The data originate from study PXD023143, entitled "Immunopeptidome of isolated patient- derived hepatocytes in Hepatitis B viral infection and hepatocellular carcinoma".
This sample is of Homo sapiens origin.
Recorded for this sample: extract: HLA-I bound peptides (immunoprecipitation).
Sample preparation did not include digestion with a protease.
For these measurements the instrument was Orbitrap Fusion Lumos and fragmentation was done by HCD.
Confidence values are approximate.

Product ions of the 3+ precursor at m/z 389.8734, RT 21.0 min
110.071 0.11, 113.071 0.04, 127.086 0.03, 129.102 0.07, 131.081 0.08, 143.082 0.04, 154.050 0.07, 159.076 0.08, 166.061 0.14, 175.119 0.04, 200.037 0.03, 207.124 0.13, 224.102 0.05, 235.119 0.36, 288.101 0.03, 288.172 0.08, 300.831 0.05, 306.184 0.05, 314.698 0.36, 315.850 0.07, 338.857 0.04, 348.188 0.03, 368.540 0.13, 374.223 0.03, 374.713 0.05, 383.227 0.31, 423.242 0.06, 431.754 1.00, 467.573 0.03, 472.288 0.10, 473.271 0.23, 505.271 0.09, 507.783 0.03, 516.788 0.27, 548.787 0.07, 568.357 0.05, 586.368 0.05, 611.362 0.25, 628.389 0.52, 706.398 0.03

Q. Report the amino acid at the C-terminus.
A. Arginine [R].

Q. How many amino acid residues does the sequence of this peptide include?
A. 10 residues in total.

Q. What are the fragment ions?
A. 175.119: y1 | 628.389: y5 | 314.698: y5^2 | 383.227: y6^2 | 431.754: y7^2 | 288.172: y7^3 | 505.271: y8^2 | 548.787: y9^2 | 159.076: b2 | 611.362: y5-NH3 | 306.184: y5-NH3^2 | 374.223: y6-H2O^2 | 374.713: y6-NH3^2 | 423.242: y7-NH3^2 | 473.271: y8-CH4SO^2 | 516.788: y9-CH4SO^2 | 288.101: b3-H2O | 131.081: a2 | 368.540: p-CH4SO^3 | 207.124: internal PH-CO | 235.119: internal PH | 110.071: immonium H

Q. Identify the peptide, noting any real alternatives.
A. ASM[+15.9949]PHPLRSR
Estimated probability: 99%
Alternatives: none